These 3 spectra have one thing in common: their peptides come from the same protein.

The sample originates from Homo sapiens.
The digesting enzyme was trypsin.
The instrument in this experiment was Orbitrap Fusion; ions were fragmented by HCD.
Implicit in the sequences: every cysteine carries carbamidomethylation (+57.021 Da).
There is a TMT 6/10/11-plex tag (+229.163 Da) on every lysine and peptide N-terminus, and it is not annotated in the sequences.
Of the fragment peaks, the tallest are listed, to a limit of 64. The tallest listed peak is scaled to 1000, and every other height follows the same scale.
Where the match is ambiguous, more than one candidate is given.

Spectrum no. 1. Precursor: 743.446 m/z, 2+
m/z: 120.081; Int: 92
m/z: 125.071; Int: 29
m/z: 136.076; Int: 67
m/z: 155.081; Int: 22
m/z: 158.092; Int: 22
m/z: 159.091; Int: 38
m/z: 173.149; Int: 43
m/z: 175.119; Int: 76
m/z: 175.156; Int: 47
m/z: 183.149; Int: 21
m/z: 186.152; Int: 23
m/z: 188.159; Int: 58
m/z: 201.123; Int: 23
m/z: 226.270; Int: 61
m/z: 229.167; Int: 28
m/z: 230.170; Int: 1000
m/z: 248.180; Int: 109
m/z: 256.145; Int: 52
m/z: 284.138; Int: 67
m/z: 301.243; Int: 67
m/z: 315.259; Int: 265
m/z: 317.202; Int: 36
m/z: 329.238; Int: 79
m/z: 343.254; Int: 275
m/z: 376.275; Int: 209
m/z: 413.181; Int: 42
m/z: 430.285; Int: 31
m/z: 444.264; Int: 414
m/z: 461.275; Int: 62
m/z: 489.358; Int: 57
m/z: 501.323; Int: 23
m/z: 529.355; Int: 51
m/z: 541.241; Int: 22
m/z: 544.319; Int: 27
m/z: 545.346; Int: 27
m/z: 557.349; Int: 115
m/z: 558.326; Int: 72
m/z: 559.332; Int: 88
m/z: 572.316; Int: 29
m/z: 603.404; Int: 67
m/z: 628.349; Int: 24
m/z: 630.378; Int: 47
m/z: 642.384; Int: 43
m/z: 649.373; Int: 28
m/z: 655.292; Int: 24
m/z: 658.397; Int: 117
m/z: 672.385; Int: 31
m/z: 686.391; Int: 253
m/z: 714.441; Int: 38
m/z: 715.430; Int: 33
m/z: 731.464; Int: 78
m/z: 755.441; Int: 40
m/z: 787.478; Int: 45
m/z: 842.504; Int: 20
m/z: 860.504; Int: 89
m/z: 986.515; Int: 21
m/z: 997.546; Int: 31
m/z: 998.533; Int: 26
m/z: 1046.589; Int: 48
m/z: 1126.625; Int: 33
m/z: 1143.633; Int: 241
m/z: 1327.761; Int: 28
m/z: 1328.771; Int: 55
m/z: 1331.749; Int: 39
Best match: LPWEQNLK (0.99)
Peak annotations: 230.170 = whole tag; 343.254 = b1+; 315.259 = a1+; 1143.633 = y7+; 376.275 = y1+; 860.504 = y5+; 731.464 = y4+; 603.404 = y3+; 489.358 = y2+; 1046.589 = y6+; 413.181 = PWE internal; 755.441 = b4+; 159.091 = imm(W); 714.441 = y4-NH3+; 1126.625 = y7-NH3+; 997.546 = b6+; 572.316 = y7++; 541.241 = PWEQ internal; 842.504 = y5-H2O+

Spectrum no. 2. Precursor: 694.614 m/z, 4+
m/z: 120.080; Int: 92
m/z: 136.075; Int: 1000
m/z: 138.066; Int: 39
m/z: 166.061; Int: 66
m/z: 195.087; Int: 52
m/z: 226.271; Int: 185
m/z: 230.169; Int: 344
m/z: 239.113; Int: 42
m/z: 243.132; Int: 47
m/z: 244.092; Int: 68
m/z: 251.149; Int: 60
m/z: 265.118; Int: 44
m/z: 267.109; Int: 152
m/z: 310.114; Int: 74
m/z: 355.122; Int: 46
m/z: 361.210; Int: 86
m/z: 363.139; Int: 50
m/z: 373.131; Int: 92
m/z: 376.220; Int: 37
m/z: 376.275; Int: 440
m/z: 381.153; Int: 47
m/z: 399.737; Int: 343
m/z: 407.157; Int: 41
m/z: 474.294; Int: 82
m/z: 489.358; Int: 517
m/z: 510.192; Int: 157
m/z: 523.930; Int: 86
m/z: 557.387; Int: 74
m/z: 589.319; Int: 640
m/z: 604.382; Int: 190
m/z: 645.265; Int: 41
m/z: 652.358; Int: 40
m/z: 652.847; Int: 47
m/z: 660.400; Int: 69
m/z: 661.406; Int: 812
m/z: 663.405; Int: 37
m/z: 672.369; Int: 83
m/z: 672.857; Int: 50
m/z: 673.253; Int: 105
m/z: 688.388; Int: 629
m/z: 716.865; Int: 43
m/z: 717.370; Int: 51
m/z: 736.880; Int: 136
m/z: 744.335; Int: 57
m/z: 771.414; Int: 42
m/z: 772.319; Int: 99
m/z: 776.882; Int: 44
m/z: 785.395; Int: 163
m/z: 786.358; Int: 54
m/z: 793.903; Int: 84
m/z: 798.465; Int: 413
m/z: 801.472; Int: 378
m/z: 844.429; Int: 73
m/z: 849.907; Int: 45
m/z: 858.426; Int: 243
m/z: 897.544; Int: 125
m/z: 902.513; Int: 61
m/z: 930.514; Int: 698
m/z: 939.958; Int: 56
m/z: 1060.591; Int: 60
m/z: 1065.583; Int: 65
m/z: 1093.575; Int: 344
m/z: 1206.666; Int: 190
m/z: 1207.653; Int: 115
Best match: MLDVLEYIHENEYVHGDIK (0.99)
Peak annotations: 136.075 = imm(Y); 661.406 = y4+; 930.514 = b6+; 589.319 = b3+; 688.388 = b4+; 489.358 = y2+; 376.275 = y1+; 798.465 = y5+; 801.472 = b5+; 1093.575 = b7+; 230.169 = whole tag; 399.737 = y5++; 858.426 = b12++; 604.382 = y3+; 1206.666 = b8+; 785.395 = y11++; 510.192 = HENE internal; 267.109 = HE internal; 736.880 = b10++; 523.930 = y11+++; 361.210 = b1+; 793.903 = b11++; 672.369 = b9++; 474.294 = b2+; 310.114 = HGD internal; 244.092 = EN internal; 1065.583 = a7+; 902.513 = a6+; 1060.591 = y7+; 251.149 = IH internal; 939.958 = b13++; 195.087 = HG internal; 717.370 = y10++ M+1; 363.139 = HEN-H2O internal; 243.132 = LE internal; 381.153 = HEN internal; 849.907 = b12-NH3++; 776.882 = y11-NH3++; 716.865 = y10++; 239.113 = HE-CO internal; 407.157 = NEY internal

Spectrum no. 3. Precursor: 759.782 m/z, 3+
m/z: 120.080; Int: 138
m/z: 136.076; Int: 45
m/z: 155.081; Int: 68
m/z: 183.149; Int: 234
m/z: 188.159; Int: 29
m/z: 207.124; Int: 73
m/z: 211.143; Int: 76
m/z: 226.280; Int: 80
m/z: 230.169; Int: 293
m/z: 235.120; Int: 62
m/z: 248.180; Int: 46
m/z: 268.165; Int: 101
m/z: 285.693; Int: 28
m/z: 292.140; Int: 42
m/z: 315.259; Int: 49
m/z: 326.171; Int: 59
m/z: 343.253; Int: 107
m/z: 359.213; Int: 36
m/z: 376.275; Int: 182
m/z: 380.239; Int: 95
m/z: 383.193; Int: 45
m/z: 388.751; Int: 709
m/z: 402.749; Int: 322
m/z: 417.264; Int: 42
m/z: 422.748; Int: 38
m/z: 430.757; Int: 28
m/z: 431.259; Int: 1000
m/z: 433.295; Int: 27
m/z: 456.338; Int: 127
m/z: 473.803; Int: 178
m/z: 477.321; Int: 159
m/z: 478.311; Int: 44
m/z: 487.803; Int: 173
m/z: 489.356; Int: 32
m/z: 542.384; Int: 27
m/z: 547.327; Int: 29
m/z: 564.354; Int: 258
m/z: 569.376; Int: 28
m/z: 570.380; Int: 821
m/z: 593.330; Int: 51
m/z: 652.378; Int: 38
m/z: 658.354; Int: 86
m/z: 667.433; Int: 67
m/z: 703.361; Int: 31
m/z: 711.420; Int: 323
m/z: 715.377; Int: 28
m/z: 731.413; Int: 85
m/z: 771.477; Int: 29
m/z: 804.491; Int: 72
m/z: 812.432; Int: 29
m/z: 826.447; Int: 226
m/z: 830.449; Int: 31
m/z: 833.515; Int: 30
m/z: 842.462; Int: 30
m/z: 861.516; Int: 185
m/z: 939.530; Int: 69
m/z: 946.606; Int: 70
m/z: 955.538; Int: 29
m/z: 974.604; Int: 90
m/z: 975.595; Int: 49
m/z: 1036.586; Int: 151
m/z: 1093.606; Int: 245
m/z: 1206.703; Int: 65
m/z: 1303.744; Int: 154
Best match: ILNPHGIPLGPLDFSTK (0.99)
Peak annotations: 431.259 = b6++; 570.380 = b3+; 711.420 = y4+; 402.749 = b5++; 230.169 = whole tag; 564.354 = y3+; 1093.606 = y8+; 183.149 = IP-CO internal; 826.447 = y5+; 861.516 = b6+; 376.275 = y1+; 487.803 = b7++; 477.321 = y2+; 1303.744 = y10+; 1036.586 = y7+; 120.080 = imm(F); 456.338 = b2+; 343.253 = b1+; 268.165 = GIP internal; 974.604 = b7+; 211.143 = IP internal; 207.124 = PH-CO internal; 804.491 = b5+; 946.606 = a7+; 939.530 = y6+; 155.081 = GP internal; 667.433 = b4+; 1206.703 = y9+; 235.120 = PH internal; 326.171 = PLD internal; 593.330 = PLGPLD internal; 315.259 = a1+; 383.193 = GPLD internal; 292.140 = PHG internal; 652.378 = y10++; 422.748 = b6-NH3++; 833.515 = a6+; 547.327 = y3-NH3+; 542.384 = a3+

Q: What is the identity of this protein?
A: Serine/threonine-protein kinase VRK2 (VRK2, Q86Y07).

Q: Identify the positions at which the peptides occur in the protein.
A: MLDVLEYIHENEYVHGDIK (150-168), LPWEQNLK (248-255), ILNPHGIPLGPLDFSTK (312-328).

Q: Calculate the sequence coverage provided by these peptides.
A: Sequence coverage is 9% (44 of 508 residues).